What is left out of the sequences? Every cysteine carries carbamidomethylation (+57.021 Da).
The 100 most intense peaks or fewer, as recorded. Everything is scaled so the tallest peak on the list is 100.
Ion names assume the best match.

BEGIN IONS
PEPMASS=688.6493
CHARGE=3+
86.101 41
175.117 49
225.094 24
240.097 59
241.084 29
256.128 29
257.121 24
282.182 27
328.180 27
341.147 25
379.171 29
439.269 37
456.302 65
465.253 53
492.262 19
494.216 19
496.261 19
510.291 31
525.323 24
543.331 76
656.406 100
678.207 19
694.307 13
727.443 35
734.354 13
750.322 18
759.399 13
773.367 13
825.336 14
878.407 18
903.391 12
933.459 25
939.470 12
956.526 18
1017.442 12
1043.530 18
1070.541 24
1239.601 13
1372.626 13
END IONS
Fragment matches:
175.117,y1
543.331,y5
656.406,y6
727.443,y7
956.526,y9
1070.541,y10
257.121,b2
439.269,y4-NH3
525.323,y5-H2O
939.470,y9-NH3
240.097,b2-NH3
256.128,int(SPA)
282.182,int(PAI)
Shortlist:
1. QQAS(+79.97)LEEQNNDALSPAIR (confidence 90%)
Mods: phosphorylation on S4
Formula: C81H135N26O35P
Theoretical neutral mass: 2062.9321 Da
Mass error: -2.9 ppm
Matched intensity: 46%
Residues the ladder does not order: A3-Q8, N10-D11, S14-I17

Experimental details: Sample from Escherichia coli. Digest: trypsin. Note that the instrument was TripleTOF 5600.